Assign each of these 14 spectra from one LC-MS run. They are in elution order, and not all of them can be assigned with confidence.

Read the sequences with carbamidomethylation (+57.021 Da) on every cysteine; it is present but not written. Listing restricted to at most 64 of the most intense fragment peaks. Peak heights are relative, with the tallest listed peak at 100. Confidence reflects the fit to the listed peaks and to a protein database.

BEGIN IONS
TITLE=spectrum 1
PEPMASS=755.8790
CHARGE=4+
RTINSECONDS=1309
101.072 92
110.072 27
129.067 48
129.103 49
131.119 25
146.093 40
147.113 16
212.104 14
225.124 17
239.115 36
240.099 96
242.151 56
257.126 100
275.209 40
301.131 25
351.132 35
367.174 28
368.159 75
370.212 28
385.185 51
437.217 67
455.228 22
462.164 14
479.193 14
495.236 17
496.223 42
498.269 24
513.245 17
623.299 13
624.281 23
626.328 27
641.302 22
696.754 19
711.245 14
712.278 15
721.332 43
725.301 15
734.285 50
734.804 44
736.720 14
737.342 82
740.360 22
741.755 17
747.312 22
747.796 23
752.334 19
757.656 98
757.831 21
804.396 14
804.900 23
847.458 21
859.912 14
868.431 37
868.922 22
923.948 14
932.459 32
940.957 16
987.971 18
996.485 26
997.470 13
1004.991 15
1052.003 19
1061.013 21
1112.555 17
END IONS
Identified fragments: immonium Q at 101.072 | immonium H at 110.072 | y_1-H2O at 129.103 | y_1 at 147.113 | b_2-NH3 at 225.124 | b_2 at 242.151 | y_2 at 275.209 | b_3 at 370.212 | int. QQQ at 385.185 | b_4 at 498.269 | int. QQQQ at 513.245 | b_5 at 626.328 | y_12-NH3 2+ at 740.360 | y_13-NH3 2+ at 804.396 | y_13-NH3 2+ M+1 at 804.900 | y_7 at 847.458 | y_14-NH3 2+ at 868.431 | y_15-NH3 2+ at 932.459 | y_15 2+ at 940.957 | y_16-NH3 2+ at 996.485 | y_16 2+ at 1004.991
Putative peptide: IQQQQQQQQQQQQQQHQLSEQDKK picked at isotope +2 - 0.85
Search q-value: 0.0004 | Residues whose order the peaks leave open: I1-Q2, Q10-Q17, L18-D22

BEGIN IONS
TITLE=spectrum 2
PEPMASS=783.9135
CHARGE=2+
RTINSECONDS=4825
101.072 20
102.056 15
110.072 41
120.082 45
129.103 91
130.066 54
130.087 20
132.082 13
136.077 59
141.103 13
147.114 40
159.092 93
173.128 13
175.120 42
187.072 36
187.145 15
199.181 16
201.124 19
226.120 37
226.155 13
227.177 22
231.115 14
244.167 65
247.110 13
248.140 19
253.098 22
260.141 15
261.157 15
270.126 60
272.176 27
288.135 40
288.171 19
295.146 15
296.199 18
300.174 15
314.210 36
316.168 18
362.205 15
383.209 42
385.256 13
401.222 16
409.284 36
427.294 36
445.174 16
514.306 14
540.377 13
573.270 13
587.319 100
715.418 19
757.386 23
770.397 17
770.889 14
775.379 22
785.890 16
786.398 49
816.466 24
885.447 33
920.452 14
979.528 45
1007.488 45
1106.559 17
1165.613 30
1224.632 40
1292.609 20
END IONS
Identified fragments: immonium Q at 101.072 | y_1-H2O at 129.103 | y_1-NH3 at 130.087 | immonium Y at 136.077 | y_1 at 147.114 | immonium W at 159.092 | a_2 at 260.141 | y_2 at 261.157 | b_2-H2O at 270.126 | b_2 at 288.135 | y_3 at 362.205 | b_3-H2O at 383.209 | b_3 at 401.222 | y_5 at 587.319 | y_6 at 715.418 | y_7 at 816.466 | y_8 at 979.528 | y_9 at 1165.613
Putative peptide: WTLWYTKPQTNK picked at isotope +1 - 0.99
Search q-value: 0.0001 | Residues whose order the peaks leave open: W1-T2, P8-Q9

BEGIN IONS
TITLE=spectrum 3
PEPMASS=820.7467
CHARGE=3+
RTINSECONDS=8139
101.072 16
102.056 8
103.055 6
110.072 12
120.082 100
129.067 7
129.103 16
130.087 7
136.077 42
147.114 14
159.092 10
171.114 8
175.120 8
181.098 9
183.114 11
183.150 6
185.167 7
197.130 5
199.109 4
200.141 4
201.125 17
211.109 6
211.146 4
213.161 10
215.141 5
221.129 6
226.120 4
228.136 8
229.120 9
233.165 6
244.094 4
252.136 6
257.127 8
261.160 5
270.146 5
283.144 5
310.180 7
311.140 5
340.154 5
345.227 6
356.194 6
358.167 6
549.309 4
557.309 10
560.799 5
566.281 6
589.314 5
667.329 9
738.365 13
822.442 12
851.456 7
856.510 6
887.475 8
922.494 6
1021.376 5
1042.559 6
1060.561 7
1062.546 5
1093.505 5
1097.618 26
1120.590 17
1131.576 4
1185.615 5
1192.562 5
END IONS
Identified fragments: immonium F at 120.082 | y_1-H2O at 129.103 | y_1-NH3 at 130.087 | y_1 at 147.114 | b_2 at 171.114 | int. PTA-H2O at 252.136 | int. PTA at 270.146 | y_12 2+ at 560.799 | y_6 at 566.281 | y_7 at 667.329 | y_8 at 738.365 | y_9 at 851.456 | y_10 at 922.494 | b_11 at 1093.505 | y_12 at 1120.590 | b_12 at 1192.562
Putative peptide: LGFAGNDSPSFVFPTAIATSSASSK picked at isotope +1 - 0.90
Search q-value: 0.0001 | Residues whose order the peaks leave open: L1-G2, F3-F11, P14-T15, S20-S24

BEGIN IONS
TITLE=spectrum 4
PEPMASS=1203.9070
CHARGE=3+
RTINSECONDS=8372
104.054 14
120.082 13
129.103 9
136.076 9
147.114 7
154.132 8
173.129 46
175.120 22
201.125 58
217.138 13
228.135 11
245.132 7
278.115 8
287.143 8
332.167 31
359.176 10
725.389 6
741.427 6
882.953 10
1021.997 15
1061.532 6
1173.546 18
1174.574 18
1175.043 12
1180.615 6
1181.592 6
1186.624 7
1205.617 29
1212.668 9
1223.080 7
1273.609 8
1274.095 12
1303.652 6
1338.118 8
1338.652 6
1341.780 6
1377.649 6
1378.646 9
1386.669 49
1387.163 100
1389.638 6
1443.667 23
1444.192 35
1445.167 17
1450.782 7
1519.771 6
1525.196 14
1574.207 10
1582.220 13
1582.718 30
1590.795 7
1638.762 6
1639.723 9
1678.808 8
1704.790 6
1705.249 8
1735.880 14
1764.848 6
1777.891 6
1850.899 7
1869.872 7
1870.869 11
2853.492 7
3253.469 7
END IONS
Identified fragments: immonium M at 104.054 | immonium F at 120.082 | immonium Y at 136.076 | a_2 at 173.129 | y_1 at 175.120 | b_2 at 201.125 | int. MI-CO at 217.138 | int. IN at 228.135 | int. MI at 245.132 | int. NY at 278.115 | b_3 at 332.167 | int. MIN at 359.176 | y_11 2+ at 725.389 | y_6 at 741.427 | y_14 2+ at 882.953 | y_16 2+ at 1021.997 | y_19 2+ at 1173.546 | y_9 at 1180.615 | y_20 2+ at 1223.080 | y_21 2+ at 1273.609 | y_22 2+ at 1338.118 | y_23-H2O 2+ at 1377.649 | y_23 2+ at 1386.669 | y_23 2+ M+1 at 1387.163 | y_24 2+ at 1443.667 | y_25 2+ at 1525.196 | y_26 2+ at 1582.220 | y_26 2+ M+1 at 1582.718 | y_27 2+ at 1638.762
Putative peptide: TVMINYNPETVSTDYDEADRLYFEPINLER picked at isotope +2 - 0.50; TVMIN[Deamidated]YNPETVSTDYDEADRLYFEPINLER picked at isotope +1 - 0.40

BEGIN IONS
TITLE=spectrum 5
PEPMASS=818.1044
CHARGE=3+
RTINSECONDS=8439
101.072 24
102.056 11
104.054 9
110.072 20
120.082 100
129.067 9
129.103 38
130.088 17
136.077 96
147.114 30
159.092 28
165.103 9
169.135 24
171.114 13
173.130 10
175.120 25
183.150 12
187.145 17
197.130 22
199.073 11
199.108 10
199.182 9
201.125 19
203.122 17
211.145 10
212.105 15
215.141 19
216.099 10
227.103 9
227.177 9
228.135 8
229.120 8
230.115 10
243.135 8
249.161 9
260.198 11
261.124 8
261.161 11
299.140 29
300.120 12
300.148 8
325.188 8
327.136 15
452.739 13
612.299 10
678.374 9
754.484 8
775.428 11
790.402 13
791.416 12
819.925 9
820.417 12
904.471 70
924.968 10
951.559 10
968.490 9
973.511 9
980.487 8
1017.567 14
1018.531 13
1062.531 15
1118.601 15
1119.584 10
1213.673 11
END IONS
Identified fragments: immonium Q at 101.072 | a_1 at 102.056 | immonium F at 120.082 | y_1-H2O at 129.103 | y_1-NH3 at 130.088 | y_1 at 147.114 | b_2-H2O at 199.073 | y_2 at 260.198 | b_3-H2O at 300.120 | y_8 2+ at 452.739 | b_7-H2O at 612.299 | y_6 at 678.374 | y_7-NH3 at 790.402 | y_8 at 904.471 | b_10-H2O at 973.511 | y_9 at 1017.567 | y_10 at 1118.601 | b_11 at 1119.584 | y_11-H2O at 1213.673
Putative peptide: ESTIGAAFLTQTITIPESETTIK picked at isotope +1 - 0.90
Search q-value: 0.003 | Residues whose order the peaks leave open: E1-Q11, T12-I13, P16-E17, S18-T21

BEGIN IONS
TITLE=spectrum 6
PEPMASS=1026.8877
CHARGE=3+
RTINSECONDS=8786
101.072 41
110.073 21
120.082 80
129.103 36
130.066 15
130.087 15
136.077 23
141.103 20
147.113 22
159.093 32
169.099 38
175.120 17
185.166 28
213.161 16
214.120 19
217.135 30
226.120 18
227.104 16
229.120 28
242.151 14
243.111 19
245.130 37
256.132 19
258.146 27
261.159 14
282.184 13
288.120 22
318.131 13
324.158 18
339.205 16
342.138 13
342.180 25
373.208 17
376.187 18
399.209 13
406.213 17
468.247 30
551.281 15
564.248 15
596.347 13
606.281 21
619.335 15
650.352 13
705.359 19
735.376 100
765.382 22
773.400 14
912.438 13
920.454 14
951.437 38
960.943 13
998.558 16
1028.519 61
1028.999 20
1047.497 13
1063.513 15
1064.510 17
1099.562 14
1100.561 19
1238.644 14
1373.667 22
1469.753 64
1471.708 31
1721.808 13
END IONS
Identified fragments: immonium Q at 101.072 | immonium F at 120.082 | y_1-H2O at 129.103 | y_1-NH3 at 130.087 | y_1 at 147.113 | a_2 at 185.166 | b_2 at 213.161 | int. ASP at 256.132 | y_2-NH3 at 258.146 | int. PAL at 282.184 | int. PPE at 324.158 | int. PQL at 339.205 | int. EFV at 376.187 | y_3 at 406.213 | int. PQLE at 468.247 | int. PPEVQV at 650.352 | y_6 at 705.359 | y_13 2+ at 735.376 | y_9 at 1047.497 | b_12-NH3 at 1238.644 | y_13 at 1469.753
Putative peptide: LVGNPQLEFVASPALAPPEVQVDADLMQK picked at isotope +2 - 0.40; LVGN[Deamidated]PQLEFVASPALAPPEVQVDADLMQK picked at isotope +1 - 0.05

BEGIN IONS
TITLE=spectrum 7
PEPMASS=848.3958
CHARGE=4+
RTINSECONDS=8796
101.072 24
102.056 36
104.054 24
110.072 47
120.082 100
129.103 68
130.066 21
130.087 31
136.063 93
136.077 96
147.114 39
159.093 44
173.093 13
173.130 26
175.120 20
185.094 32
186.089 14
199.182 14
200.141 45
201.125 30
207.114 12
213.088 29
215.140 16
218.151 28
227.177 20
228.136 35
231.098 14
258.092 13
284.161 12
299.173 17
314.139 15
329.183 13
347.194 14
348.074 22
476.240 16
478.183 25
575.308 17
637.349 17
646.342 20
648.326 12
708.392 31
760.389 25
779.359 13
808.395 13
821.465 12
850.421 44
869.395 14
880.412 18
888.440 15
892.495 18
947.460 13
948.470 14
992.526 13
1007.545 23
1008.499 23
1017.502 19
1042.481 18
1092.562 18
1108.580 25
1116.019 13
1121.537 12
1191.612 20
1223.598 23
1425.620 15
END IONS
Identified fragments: no assignments
Putative peptide: none found

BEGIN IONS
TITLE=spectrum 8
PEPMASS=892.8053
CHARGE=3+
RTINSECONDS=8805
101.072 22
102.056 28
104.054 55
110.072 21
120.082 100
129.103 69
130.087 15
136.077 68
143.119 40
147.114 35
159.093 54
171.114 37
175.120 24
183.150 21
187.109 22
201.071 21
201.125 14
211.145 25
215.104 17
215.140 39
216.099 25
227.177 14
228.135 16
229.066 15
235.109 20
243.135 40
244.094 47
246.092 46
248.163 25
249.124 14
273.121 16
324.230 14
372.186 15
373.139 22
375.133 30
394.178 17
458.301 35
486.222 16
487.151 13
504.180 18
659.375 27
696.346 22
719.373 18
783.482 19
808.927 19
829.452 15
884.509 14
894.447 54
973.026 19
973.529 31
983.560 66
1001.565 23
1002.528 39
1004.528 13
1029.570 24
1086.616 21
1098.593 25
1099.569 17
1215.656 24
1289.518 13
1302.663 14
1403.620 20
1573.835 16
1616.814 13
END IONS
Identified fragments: immonium Q at 101.072 | immonium E at 102.056 | immonium M at 104.054 | immonium F at 120.082 | y_1-H2O at 129.103 | y_1-NH3 at 130.087 | y_1 at 147.114 | b_2-NH3 at 229.066 | b_2 at 246.092 | y_2 at 248.163 | int. NSA at 273.121 | int. NEE at 373.139 | b_3 at 375.133 | y_4 at 458.301 | int. NEEL at 486.222 | b_4-NH3 at 487.151 | b_4 at 504.180 | y_7 at 659.375 | y_19 2+ at 973.026 | y_19 2+ M+1 at 973.529 | y_10 at 983.560 | y_20 2+ at 1029.570 | y_11 at 1098.593
Putative peptide: MNEELINSAVSFLKDPQVGGSPLTK picked at isotope +2 - 0.99
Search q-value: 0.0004 | Residues whose order the peaks leave open: M1-N2, N7-K14, P16-V18, G19-S21, P22-L23

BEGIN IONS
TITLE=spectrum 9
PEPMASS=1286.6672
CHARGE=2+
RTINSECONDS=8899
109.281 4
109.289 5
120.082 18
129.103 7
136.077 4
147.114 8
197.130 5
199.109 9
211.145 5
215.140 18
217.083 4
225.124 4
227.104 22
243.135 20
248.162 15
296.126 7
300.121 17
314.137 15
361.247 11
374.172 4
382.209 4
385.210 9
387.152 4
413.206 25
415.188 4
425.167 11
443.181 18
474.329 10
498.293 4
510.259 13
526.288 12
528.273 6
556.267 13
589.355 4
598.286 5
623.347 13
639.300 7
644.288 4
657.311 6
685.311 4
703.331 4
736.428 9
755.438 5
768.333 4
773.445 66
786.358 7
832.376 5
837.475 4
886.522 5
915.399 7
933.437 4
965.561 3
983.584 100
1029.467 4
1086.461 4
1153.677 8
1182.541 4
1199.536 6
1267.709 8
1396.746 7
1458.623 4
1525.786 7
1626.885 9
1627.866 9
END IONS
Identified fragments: immonium F at 120.082 | y_1-H2O at 129.103 | y_1 at 147.114 | int. PE-CO at 199.109 | int. IP at 211.145 | a_2 at 215.140 | int. ES at 217.083 | b_2-H2O at 225.124 | int. PE at 227.104 | b_2 at 243.135 | y_2 at 248.162 | int. PES-H2O at 296.126 | int. PSD at 300.121 | int. PES at 314.137 | y_3 at 361.247 | int. FPE at 374.172 | int. NGIP at 382.209 | int. LPSD at 413.206 | int. PESE at 443.181 | y_4 at 474.329 | int. PLPSD at 510.259 | int. PSDII at 526.288 | y_5 at 589.355 | b_5-H2O at 598.286 | int. PESELT at 657.311 | b_6-H2O at 685.311 | b_6 at 703.331 | y_7-H2O at 755.438 | y_7 at 773.445 | b_7 at 832.376 | y_8 at 886.522 | y_9-H2O at 965.561 | y_9 at 983.584 | y_11 at 1153.677 | y_12 at 1267.709 | y_13 at 1396.746 | b_13-NH3 at 1458.623 | y_14 at 1525.786 | y_15 at 1626.885
Putative peptide: ELFPESELTEENGIPLPSDIITK picked at isotope +1 - 0.98
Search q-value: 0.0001 | Residues whose order the peaks leave open: E1-L2, F3-S6, G13-I14, P17-S18

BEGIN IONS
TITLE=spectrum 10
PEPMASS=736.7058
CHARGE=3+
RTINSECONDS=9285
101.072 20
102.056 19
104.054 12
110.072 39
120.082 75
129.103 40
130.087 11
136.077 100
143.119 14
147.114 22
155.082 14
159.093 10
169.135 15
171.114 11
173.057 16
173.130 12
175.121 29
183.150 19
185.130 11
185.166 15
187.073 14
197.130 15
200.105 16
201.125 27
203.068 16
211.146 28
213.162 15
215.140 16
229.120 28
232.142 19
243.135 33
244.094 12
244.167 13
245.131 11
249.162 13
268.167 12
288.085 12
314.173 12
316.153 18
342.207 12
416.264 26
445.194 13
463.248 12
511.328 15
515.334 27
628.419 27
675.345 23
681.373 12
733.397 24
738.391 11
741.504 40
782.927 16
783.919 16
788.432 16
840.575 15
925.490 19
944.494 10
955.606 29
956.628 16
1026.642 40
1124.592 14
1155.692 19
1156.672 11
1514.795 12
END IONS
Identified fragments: immonium Q at 101.072 | immonium E at 102.056 | immonium H at 110.072 | b_2 at 173.057 | y_1 at 175.121 | b_3 at 288.085 | y_8 2+ at 463.248 | y_6 at 675.345 | y_13 2+ at 733.397 | y_14 2+ at 782.927 | y_7 at 788.432 | y_8 at 925.490 | y_10 at 1124.592
Putative peptide: N[Deamidated]GDQDLVLEVAQHLGENTVR - 0.85
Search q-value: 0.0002 | Residues whose order the peaks leave open: N1-G2, Q4-L6, L8-V10, A11-Q12, G15-V19

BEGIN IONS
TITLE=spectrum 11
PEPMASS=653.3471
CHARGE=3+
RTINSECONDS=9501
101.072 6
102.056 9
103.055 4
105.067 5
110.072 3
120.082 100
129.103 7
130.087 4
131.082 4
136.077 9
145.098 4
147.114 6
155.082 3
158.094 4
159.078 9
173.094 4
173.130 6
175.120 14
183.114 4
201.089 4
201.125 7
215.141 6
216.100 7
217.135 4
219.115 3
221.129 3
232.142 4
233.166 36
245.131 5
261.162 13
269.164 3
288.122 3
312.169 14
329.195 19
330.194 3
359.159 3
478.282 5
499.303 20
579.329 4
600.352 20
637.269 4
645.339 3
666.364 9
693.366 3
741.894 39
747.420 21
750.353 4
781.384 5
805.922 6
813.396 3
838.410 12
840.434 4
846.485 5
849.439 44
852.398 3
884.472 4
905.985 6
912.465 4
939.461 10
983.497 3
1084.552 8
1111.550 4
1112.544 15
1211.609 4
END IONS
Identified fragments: no assignments
Putative peptide: no reliable match

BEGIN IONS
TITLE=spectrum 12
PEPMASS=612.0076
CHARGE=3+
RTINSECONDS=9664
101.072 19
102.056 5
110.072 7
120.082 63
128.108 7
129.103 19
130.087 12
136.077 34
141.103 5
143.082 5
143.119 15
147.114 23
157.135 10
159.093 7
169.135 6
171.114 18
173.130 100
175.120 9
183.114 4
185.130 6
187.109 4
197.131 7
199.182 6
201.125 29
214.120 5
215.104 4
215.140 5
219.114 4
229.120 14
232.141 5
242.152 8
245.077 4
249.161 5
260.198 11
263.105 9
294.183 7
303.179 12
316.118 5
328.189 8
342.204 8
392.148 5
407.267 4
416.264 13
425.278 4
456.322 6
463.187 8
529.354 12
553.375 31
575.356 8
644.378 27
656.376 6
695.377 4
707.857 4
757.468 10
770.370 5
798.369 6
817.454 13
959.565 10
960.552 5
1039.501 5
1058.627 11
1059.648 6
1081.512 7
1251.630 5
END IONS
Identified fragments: immonium E at 102.056 | immonium F at 120.082 | y_1-H2O at 129.103 | y_1-NH3 at 130.087 | int. AA at 143.082 | int. VA-CO at 143.119 | y_1 at 147.114 | int. AI-CO at 157.135 | int. PV-CO at 169.135 | int. VA at 171.114 | a_2 at 173.130 | b_2-H2O at 183.114 | int. AI at 185.130 | int. PV at 197.131 | b_2 at 201.125 | int. VAA at 242.152 | y_2 at 260.198 | int. FD at 263.105 | int. PPV at 294.183 | int. PPVI at 407.267 | y_4 at 456.322 | y_5 at 553.375 | a_7 at 770.370 | b_7 at 798.369 | y_15 2+ at 817.454
Putative peptide: TVFDEAIVAALEPPVIK and a sodium ion in place of a proton (+21.982 Da), position not fixed by the fragments - 0.90

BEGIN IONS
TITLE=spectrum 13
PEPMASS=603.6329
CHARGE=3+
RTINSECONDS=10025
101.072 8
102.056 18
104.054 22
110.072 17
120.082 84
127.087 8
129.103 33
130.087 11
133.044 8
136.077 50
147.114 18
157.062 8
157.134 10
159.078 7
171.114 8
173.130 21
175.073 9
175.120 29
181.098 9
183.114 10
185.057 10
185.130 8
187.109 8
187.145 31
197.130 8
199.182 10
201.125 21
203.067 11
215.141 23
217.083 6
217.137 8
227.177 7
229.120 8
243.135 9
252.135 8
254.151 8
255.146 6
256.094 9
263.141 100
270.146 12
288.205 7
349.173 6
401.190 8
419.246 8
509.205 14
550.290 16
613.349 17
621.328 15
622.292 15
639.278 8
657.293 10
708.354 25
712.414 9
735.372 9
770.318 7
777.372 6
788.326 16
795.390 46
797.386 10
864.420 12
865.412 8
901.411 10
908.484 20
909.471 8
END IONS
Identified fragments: immonium M at 104.054 | a_2 at 175.073 | y_1 at 175.120 | b_2-H2O at 185.057 | b_2 at 203.067 | int. PTA-H2O at 252.135 | b_3-H2O at 256.094 | int. PTA at 270.146 | y_2 at 288.205 | int. PTAM at 401.190 | y_3 at 419.246 | y_4 at 550.290 | y_5 at 621.328 | b_7-H2O at 639.278 | b_7 at 657.293 | y_6 at 708.354 | b_8-H2O at 770.318 | y_7-H2O at 777.372 | b_8 at 788.326 | y_7 at 795.390 | b_9 at 901.411 | y_8 at 908.484
Putative peptide: N[Deamidated]SANPTAMILSSAMMLR - 0.98
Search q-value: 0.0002 | Residues whose order the peaks leave open: N1-S2, A3-A7

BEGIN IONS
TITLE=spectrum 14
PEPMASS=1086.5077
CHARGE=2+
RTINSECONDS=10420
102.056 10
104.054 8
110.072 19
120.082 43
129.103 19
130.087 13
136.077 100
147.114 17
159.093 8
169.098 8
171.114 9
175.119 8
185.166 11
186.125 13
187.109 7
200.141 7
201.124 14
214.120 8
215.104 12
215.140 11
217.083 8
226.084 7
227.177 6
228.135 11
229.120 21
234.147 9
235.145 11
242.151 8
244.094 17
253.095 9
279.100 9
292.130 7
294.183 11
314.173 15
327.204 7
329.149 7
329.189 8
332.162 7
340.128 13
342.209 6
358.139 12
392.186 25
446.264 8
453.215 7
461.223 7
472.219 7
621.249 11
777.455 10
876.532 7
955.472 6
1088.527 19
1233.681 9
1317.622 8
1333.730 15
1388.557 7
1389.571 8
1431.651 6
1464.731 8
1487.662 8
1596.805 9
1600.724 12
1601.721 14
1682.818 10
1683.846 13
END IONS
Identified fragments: a_1 at 102.056 | immonium F at 120.082 | y_1-H2O at 129.103 | y_1-NH3 at 130.087 | y_1 at 147.114 | immonium W at 159.093 | b_2-H2O at 226.084 | b_2 at 244.094 | int. NLV at 327.204 | b_3-H2O at 340.128 | b_3 at 358.139 | b_4-H2O at 453.215 | y_4 at 461.223 | y_5 at 621.249 | y_16-NH3 2+ at 955.472 | y_11 at 1388.557 | y_11 M+1 at 1389.571 | y_12 at 1487.662 | y_13 at 1600.724 | y_13 M+1 at 1601.721
Putative peptide: ENNLVIVDFFATWCGPCK picked at isotope +2 - 0.85
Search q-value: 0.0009 | Residues whose order the peaks leave open: E1-N2, L4-V5, D8-W13, G15-C17

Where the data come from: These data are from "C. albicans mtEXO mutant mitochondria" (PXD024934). Derived from Candida albicans. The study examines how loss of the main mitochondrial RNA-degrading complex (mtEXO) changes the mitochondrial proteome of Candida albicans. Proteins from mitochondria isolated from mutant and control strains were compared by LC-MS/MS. Isolated mitochondria; filter-aided sample preparation with trypsin digestion on 30 kDa spin filters; LC-MS/MS on an LTQ Orbitrap Elite. Peptides were produced with trypsin as the protease. Fragmentation by HCD; spectra measured on LTQ Orbitrap Elite.